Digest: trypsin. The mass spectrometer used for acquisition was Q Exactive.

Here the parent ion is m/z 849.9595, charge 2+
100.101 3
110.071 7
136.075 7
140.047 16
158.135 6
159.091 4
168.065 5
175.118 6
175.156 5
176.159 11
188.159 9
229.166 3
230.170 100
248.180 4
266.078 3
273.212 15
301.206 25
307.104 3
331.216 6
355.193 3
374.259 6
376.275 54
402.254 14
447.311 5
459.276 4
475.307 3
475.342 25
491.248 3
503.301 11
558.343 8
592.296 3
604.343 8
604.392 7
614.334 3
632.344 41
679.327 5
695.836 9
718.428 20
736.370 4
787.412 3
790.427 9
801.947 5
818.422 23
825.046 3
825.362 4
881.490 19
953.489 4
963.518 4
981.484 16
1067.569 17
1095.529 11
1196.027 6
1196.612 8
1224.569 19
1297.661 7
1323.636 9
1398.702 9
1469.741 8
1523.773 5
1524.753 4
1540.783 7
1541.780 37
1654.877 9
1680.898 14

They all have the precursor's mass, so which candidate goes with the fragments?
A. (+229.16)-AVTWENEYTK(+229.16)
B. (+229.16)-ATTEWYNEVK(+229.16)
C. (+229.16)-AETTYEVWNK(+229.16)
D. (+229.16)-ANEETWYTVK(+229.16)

Best fit: B

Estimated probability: 99%
Labelled peaks:
136.075 → imm. Y
159.091 → imm. W
230.170 → tag ion
273.212 → a1
301.206 → b1
374.259 → a2
376.275 → y1
402.254 → b2
475.307 → a3
475.342 → y2
503.301 → b3
614.334 → b4-H2O
632.344 → b4
718.428 → y4
790.427 → a5
818.422 → b5
881.490 → y5
953.489 → a6
981.484 → b6
1067.569 → y6
1095.529 → b7
1196.612 → y7
1224.569 → b8
1297.661 → y8
1323.636 → b9
1398.702 → y9